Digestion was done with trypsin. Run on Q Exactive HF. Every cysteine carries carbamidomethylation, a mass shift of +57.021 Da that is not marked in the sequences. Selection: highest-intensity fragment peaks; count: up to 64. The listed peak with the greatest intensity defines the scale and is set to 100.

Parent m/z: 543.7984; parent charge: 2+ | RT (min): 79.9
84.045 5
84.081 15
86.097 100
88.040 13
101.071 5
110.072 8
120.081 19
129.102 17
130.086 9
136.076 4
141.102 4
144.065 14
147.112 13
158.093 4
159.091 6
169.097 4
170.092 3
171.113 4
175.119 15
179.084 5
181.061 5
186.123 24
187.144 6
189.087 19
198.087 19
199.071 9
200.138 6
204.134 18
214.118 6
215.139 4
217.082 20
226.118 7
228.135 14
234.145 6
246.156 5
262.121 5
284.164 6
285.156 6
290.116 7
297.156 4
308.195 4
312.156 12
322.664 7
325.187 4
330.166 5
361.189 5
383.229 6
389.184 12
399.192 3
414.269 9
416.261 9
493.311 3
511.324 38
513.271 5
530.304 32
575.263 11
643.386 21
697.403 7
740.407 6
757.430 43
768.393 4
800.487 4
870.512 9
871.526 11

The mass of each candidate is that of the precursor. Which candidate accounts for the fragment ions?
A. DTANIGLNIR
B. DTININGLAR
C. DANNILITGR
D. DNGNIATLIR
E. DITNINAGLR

B, that is, DTININGLAR. A count of matched b and y ions gives 3 for A, 9 for B, 1 for C, 2 for D and 6 for E.

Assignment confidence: very high
Interpreted peaks: 86.097 immonium L/I; 88.040 a_1; 158.093 y_1-NH3; 171.113 GL internal; 175.119 y_1; 187.144 TI-CO internal; 189.087 a_2; 199.071 b_2-H2O; 200.138 IN-CO internal; 215.139 TI internal; 217.082 b_2; 228.135 IN internal; 246.156 y_2; 285.156 ING internal; 312.156 b_3-H2O; 330.166 b_3; 416.261 y_4; 530.304 y_5; 643.386 y_6; 740.407 y_7-NH3; 757.430 y_7; 870.512 y_8